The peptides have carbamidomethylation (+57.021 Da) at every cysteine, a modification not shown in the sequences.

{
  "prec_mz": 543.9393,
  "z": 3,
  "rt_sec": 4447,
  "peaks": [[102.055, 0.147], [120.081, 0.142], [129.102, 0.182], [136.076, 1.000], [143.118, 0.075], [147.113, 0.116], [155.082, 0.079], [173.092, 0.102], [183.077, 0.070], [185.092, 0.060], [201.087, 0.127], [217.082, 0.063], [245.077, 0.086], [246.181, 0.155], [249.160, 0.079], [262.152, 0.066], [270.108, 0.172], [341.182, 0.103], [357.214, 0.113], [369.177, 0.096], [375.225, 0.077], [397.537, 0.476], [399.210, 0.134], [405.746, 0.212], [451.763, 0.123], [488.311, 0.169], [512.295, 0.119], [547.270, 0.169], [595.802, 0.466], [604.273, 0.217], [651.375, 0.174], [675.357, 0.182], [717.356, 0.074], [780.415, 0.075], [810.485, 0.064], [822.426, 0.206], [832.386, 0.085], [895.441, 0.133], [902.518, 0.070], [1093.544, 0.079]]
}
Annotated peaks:
- 147.113: y1
- 246.181: y2
- 375.225: y3
- 488.311: y4
- 651.375: y5
- 780.415: y6
- 895.441: y7
- 129.102: y1-H2O
- 357.214: y3-H2O
- 604.273: b6-H2O
- 717.356: b7-H2O
- 832.386: b8-H2O
- 102.055: a1
- 217.082: int(DE-CO)
- 245.077: int(DE)
- 136.076: Imm-Y
Peptide: EGSKYGIDEYLEVK
Estimated confidence: 99%
Mods: none; Calculated monoisotopic mass: 1628.7934 Da; Intensity explained: 45%; Cleavages seen: 7 of 13; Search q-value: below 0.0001; From protein: Succinate-semialdehyde dehydrogenase, mitochondrial (Aldh5a1, Q8BWF0); Observed mass: 1628.796 Da; Order taken from the database: E1-I7

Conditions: The biological material was derived from Mus musculus. The sample: genotype: wild type; health: healthy. Protease: trypsin. Data were collected with HCD fragmentation on Q Exactive HF-X.